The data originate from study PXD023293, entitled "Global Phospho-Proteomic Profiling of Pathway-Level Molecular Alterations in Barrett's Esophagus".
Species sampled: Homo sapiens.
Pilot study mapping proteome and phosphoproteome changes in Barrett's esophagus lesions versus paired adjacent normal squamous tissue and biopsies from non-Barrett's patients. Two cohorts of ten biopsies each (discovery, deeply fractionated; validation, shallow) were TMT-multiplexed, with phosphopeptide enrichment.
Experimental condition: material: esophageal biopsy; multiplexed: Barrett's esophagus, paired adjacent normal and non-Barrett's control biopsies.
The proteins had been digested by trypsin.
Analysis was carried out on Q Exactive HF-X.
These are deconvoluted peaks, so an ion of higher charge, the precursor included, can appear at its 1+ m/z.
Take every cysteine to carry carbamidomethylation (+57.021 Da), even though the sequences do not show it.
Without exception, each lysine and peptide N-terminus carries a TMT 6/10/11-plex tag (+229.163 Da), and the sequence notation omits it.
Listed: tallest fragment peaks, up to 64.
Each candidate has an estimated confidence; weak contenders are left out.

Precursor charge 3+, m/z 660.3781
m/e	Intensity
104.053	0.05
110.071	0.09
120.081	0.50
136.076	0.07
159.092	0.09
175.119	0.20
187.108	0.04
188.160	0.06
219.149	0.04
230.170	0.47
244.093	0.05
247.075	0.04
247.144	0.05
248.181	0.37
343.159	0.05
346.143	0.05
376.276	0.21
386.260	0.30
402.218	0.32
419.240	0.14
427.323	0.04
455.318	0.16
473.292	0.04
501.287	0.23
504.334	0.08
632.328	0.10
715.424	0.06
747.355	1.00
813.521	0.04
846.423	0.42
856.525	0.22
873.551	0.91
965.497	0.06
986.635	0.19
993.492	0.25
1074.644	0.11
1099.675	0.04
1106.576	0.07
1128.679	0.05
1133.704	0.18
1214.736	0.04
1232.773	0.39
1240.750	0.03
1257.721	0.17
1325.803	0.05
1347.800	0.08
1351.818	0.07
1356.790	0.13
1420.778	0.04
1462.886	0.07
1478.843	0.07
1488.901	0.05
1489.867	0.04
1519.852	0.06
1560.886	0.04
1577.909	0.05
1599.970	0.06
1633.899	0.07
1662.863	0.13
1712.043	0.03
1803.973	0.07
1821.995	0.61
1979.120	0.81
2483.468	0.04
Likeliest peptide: GDVMDVFIPKPFR [0.99]
Formula: C87[13C]8H149N19[15N]2O22S | Calculated monoisotopic mass: 1978.1116 Da | Precursor mass error: +0.4 ppm | Bond coverage: 9 of 12 | Taxon: Homo sapiens | Precursor neutral mass: 1978.112 Da | Termini: one end was not made by the enzyme
Ion assignments: 104.053 Imm-M, 120.081 Imm-F, 175.119 y1, 219.149 int VF-CO, 230.170 cleaved tag, 247.075 int MD, 247.144 int VF, 346.143 int DVM, 402.218 b2, 419.240 y3, 427.323 int PK-CO, 455.318 int PK, 473.292 a3, 501.287 b3, 632.328 b4, 747.355 b5, 846.423 b6, 856.525 y5-NH3, 873.551 y5, 965.497 a7, 986.635 y6, 993.492 b7, 1106.576 b8, 1133.704 y7, 1232.773 y8, 1347.800 y9, 1478.843 y10, 1560.886 b10, 1577.909 y11, 1979.120 precursor